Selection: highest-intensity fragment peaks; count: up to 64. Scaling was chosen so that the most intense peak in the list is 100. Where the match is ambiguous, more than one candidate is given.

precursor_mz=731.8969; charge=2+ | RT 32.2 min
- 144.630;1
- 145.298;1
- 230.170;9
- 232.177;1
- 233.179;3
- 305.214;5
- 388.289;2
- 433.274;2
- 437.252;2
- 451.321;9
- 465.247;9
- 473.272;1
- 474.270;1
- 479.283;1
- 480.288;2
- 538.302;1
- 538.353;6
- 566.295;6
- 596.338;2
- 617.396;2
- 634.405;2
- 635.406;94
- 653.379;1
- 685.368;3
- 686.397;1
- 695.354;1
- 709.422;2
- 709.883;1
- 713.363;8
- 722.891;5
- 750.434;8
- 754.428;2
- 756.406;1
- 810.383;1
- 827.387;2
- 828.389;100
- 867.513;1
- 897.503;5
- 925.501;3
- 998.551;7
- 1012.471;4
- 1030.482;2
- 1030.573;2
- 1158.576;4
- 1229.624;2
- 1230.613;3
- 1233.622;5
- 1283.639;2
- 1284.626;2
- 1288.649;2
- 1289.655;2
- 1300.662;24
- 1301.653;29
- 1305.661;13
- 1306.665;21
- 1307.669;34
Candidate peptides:
  [TMTpro]-C[Carbamidomethyl]TFDPSK[TMTpro] (high)
Molecular formula: C52[13C]14H105N11[15N]4O19S | Precursor error: +0.6 ppm | Intensity explained: 59% | Cleavages seen: 6 of 6 | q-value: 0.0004 | Neutral mass: 1461.779 Da
Assignments:
305.214  cleaved tag
437.252  a1
451.321  y1
465.247  b1
538.302  a2
538.353  y2
566.295  b2
617.396  y3-H2O
635.406  y3
685.368  a3
695.354  b3-H2O
713.363  b3
722.891  p-H2O 2+
750.434  y4
810.383  b4-H2O
828.389  b4
897.503  y5
998.551  y6
1012.471  b6

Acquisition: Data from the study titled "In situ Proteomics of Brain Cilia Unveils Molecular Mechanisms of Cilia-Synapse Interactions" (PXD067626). Sample from Mus musculus. enzyme=trypsin. Frag. method: HCD.